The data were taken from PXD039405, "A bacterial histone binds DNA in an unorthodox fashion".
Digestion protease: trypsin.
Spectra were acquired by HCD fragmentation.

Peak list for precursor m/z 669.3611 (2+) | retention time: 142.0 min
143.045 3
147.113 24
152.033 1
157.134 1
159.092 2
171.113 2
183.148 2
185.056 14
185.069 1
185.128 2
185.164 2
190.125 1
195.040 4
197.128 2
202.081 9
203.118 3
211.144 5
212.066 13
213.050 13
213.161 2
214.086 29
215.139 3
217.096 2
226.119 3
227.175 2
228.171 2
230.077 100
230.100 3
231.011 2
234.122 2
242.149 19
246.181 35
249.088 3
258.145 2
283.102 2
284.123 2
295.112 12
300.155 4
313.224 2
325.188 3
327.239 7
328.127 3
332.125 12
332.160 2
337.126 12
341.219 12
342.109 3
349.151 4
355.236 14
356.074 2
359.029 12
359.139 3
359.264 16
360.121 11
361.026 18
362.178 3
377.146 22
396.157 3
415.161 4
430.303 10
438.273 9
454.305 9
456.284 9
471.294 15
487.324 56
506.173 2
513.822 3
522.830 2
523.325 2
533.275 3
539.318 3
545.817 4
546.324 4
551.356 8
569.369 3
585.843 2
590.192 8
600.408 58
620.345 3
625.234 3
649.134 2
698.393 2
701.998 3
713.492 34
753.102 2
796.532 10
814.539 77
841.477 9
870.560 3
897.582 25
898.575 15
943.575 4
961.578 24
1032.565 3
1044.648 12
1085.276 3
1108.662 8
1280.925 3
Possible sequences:
1. DNFM(+15.99)TLLGAIVK: 0.99
Modifications: oxidation on M4; Elemental formula: C60H100N14O18S; Calculated mass: 1336.7061 Da; Precursor error: +1.2 ppm; Share of listed intensity explained: 68%; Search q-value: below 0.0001; Neutral mass: 1336.708 Da
Labelled peaks:
147.11 y1
157.13 int AI-28
171.11 int LG
185.13 int AI
185.16 int IV-28
197.13 int TL-18
202.08 a2
212.07 b2-18
213.05 b2-17
213.16 int IV
215.14 int TL
227.18 int LL
228.17 y2-18
230.08 b2
242.15 int LGA
246.18 y2
249.09 int M(+15.99)T
295.11 int FM(+15.99)
341.22 int GAIV
349.15 a3
355.24 int LLGA
359.14 b3-18
359.26 y3
360.12 b3-17
377.15 b3
396.16 int FM(+15.99)T
430.30 y4
487.32 y5
506.17 b4-18
545.82 y10-18^2
546.32 y10-18^2 M+1
600.41 y6
625.23 b5
713.49 y7
796.53 y8-18
814.54 y8
897.58 y9-64
961.58 y9
1044.65 y10-64